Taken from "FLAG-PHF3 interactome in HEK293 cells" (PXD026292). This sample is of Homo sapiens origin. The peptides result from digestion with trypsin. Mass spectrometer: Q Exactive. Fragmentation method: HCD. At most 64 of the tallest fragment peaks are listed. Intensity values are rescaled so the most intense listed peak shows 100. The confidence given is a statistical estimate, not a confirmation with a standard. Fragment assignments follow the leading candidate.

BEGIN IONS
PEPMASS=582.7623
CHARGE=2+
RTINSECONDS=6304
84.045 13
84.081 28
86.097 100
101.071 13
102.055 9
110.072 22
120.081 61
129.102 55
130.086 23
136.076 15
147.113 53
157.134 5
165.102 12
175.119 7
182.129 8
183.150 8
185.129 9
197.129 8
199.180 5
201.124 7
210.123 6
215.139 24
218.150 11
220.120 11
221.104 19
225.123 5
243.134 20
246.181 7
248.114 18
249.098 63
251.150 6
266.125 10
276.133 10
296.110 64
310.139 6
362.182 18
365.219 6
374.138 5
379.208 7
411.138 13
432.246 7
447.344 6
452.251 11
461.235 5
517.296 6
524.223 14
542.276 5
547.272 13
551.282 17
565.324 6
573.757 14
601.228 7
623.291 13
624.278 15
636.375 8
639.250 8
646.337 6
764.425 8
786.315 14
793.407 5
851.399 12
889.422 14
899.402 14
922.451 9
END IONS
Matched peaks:
84.05: imm(Q-NH3)
84.08: imm(K-NH3)
86.10: imm(L/I)
101.07: a1
110.07: imm(H)
120.08: imm(F)
129.10: y1-H2O
130.09: y1-NH3
147.11: y1
248.11: b2-H2O
249.10: b2-NH3
251.15: int. HL
266.13: b2
296.11: y2
362.18: b3-NH3
379.21: b3
411.14: y3
524.22: y4
573.76: precursor-H2O²⁺
623.29: b5-H2O
624.28: b5-NH3
639.25: y5
786.32: y6
851.40: b7-H2O
899.40: y7
Proposed peptide: QHLFDLN[Deamidated]C[Methylthio]K
Estimated confidence: 99%
Mods: deamidation on N7 and methylthio (MMTS) blocking on C8; Theoretical neutral mass: 1163.5104 Da; Mass error: -0.3 ppm; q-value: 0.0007; Observed mass: 1163.510 Da; Residues whose order the peaks leave open: Q1-H2